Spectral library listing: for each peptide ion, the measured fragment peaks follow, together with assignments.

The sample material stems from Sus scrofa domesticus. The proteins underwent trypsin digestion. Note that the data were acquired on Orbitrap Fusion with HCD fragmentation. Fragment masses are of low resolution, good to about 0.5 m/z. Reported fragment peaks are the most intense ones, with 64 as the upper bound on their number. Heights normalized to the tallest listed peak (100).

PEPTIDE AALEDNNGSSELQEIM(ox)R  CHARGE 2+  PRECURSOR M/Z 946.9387
322.14/100 y2;
564.31/100 y4;
138.05/94;
1101.59/94;
243.12/86;
500.28/81 b5;
175.09/80 y1;
1021.50/71 y8;
1108.62/63 y9;
805.52/62 y6;
1165.56/61 y10;
129.03/59;
211.22/59;
628.36/59;
692.42/53 y5;
256.16/50 b3;
204.08/49;
143.10/48 b2;
957.55/47;
741.44/47;
742.75/46;
934.44/46 y7;
526.13/45;
1215.61/45;
168.07/44;
1003.54/44;
1026.67/44;
1279.65/43 y11;
1444.71/42;
958.46/40;
889.62/40;
1044.49/40;
215.19/40;
147.06/40;
358.19/39;
186.06/39;
357.11/35;
258.05/34;
674.14/34;
629.56/34;
435.04/33;
711.22/32;
694.18/32;
371.19/31;
1102.53/31;
728.53/30;
858.58/30;
1069.59/30;
569.17/30;
244.02/30;
341.15/30;
340.12/30;
691.71/30;
1166.54/29 y10 M+1;
1329.54/29 b13;
800.23/29;
528.35/29;
157.13/28 y1-H2O;
284.06/28;
429.24/28;
870.40/28;
144.08/28;
483.20/28 b5-NH3;
937.95/27 p-H2O²⁺
Estimated probability: 99%

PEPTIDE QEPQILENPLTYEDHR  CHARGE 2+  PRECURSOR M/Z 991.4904
226.24/100;
312.30/95 y2;
1030.72/61 y8;
1031.79/45 y8 M+1;
1144.85/42 y9;
339.26/42;
863.46/33;
1274.93/26;
1387.03/26 y11;
1274.02/24 y10;
175.12/21;
466.34/21 b4-NH3;
311.42/21;
1145.99/20 y9 M+1;
1388.02/20 y11 M+1;
719.61/20 y5;
240.09/19;
465.36/18 b4-H2O;
212.16/18;
427.30/16 y3;
820.85/16 y6 or b7-H2O;
227.10/16;
376.97/16;
579.40/16 b5-NH3;
452.51/16;
313.37/16;
338.34/14 b3-NH3;
983.20/14;
1146.82/14;
355.34/14 b3;
138.07/13;
581.46/13;
331.24/13;
551.47/12;
450.31/12;
556.50/12 y4;
993.64/12;
195.18/12;
846.03/11;
262.12/11;
695.60/11;
448.13/11;
340.32/11;
244.32/11;
258.08/11;
580.52/10;
1032.93/10;
1501.12/10;
864.24/10;
476.36/10;
186.21/10;
354.27/9;
204.28/9;
709.62/9 b6;
357.33/9;
577.39/9;
597.39/8;
168.14/8;
598.42/8;
575.52/8;
438.22/8;
877.11/8;
294.20/8 y2-H2O;
483.51/8 b4
Estimated probability: 99%

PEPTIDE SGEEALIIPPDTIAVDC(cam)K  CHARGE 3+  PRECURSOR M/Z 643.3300
558.60/100 y10²⁺;
307.26/83 y2;
587.41/68 b6;
494.18/58;
1018.78/46 y9;
569.46/41 b6-H2O;
592.49/39 y5;
809.61/39;
700.56/36 b7;
1115.89/34 y10;
1116.90/34;
474.35/33 b5;
129.11/32;
494.92/28;
244.23/27;
559.43/26;
810.65/25;
200.18/25;
1019.79/25 y9 M+1;
422.17/24;
521.43/24 y4;
456.32/23;
987.84/22;
588.42/20 b6 M+1;
595.46/20;
130.11/19;
672.72/19;
183.20/19;
185.19/19;
986.71/19;
806.77/18;
501.50/18;
314.29/18;
682.43/18;
411.27/18;
147.20/17 y1;
393.31/17;
542.48/16;
274.25/16 b3;
187.14/16;
199.35/16;
197.21/15;
310.15/15;
339.26/15;
376.14/15;
549.74/14;
509.77/14;
593.39/14 y5 M+1;
225.20/14;
214.22/14;
930.89/14;
694.64/14;
446.17/14;
914.79/13;
289.34/13 y2-H2O;
399.43/13;
242.23/12;
338.29/12;
555.53/12;
230.22/12;
227.24/12;
427.39/12;
496.08/12;
601.58/12
Estimated probability: 99%

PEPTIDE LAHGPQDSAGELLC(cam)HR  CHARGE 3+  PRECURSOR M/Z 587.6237
585.32/100 y4;
472.24/84 y3;
884.46/78 y7;
698.52/66 y5;
175.12/55 y1;
955.50/25 y8;
322.16/25 b3;
885.51/24 y7 M+1;
473.18/24 y3 M+1;
1063.44/23 b11;
699.39/23 y5 M+1;
187.07/21;
720.49/20 y13²⁺;
312.28/20 y2;
827.50/18 y6;
1064.47/18 b11 M+1;
879.49/17;
294.07/17;
934.41/17 b10;
789.35/17 y14²⁺ or b8-NH3;
788.55/17;
1042.61/16 y9;
195.08/14;
535.24/14;
719.41/13 b7;
395.01/13;
605.34/13;
226.20/13;
691.86/12 y12²⁺;
604.32/12 b6;
304.15/12 b3-H2O;
158.97/12;
403.69/12 b8²⁺;
323.06/12;
247.45/11;
295.25/11;
455.24/11 y3-NH3;
442.77/10 y7²⁺;
379.15/10 b4;
341.16/10;
877.37/10 b9;
350.05/10;
398.18/10;
405.54/10;
806.50/9 b8;
300.13/9;
956.59/9 y8 M+1;
1158.61/9 b12-H2O;
1157.58/9 y10;
439.23/8 b9²⁺;
293.17/8 y4²⁺;
437.08/8;
568.30/8 y4-NH3;
130.09/8;
694.37/8;
157.06/8;
430.69/7;
867.31/7;
302.04/7;
576.34/7 a6;
375.92/7;
424.80/7;
199.12/7;
681.27/7
Estimated probability: 99%

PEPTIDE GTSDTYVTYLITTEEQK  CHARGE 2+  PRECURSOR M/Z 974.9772
1225.94/100 y10;
848.70/87 y7;
735.55/83 y6;
1226.92/71 y10 M+1;
961.77/60 y8;
1124.93/56 y9;
1325.06/53 y11;
634.55/51 y5;
1326.12/41 y11 M+1;
138.04/40;
265.17/38;
361.25/35 b4;
607.41/33 b6-H2O;
204.17/32;
736.53/31 y6 M+1;
962.76/29 y8 M+1;
176.02/29;
533.42/28 y4;
449.22/28;
386.34/27 y3-H2O;
444.33/26 b5-H2O;
126.08/26;
562.42/26;
258.14/26;
286.23/25;
159.07/25 b2;
849.68/25 y7 M+1;
304.33/25;
147.16/24 y1;
237.29/23;
625.40/22 b6;
589.65/21;
479.36/21;
371.23/21;
129.16/21;
442.68/20;
579.64/20;
697.62/20;
706.61/20 b7-H2O;
277.37/20;
362.33/20;
462.39/19 b5;
670.56/19;
688.60/19;
1125.94/19 y9 M+1;
343.21/19 b4-H2O;
364.19/18;
136.18/18 Imm-Y;
426.06/18;
275.23/18 y2;
825.58/17 b8;
1355.93/17;
431.26/17;
524.43/17;
1487.84/17 y12;
131.08/16;
404.41/16 y3;
661.68/16;
259.19/16;
717.78/16;
807.65/16 b8-H2O;
360.36/16;
522.44/16;
590.70/16
Estimated probability: 99%

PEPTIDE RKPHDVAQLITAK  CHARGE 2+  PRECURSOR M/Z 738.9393
523.49/100 b9²⁺;
466.97/40 b8²⁺;
319.27/34 y3;
630.64/30 b11²⁺;
218.16/30 y2;
634.40/27 b5;
138.12/26;
129.04/25 a1 or y1-H2O;
1158.68/24 b10;
580.19/23;
147.02/22 y1;
730.89/21;
621.67/21;
204.12/21;
1046.66/20;
1045.63/19 b9;
657.12/18;
1159.77/17 b10 M+1;
580.84/17;
130.16/16;
1131.83/15;
635.47/15 b5 M+1;
126.00/15;
200.10/15 y2-H2O;
558.99/15;
965.78/15;
733.44/14 b6;
262.13/14;
631.56/13;
186.15/12;
730.03/12 p-H2O²⁺;
268.13/12 b2-NH3;
805.48/12;
509.57/12;
411.52/12;
157.12/11;
964.56/11;
1130.68/10 a10;
569.41/10;
527.45/10;
1132.69/10;
285.09/10 b2;
1018.82/9;
1331.65/9;
320.27/9;
881.39/9;
731.62/9;
547.51/9;
572.08/9;
524.57/9;
501.24/9 b4-H2O;
565.90/8;
519.02/8;
474.54/8;
604.23/8;
708.36/8;
666.60/8;
804.38/8 b7;
657.83/8;
1160.84/8;
174.94/8;
491.98/7;
500.53/7;
701.83/7
Estimated probability: 99%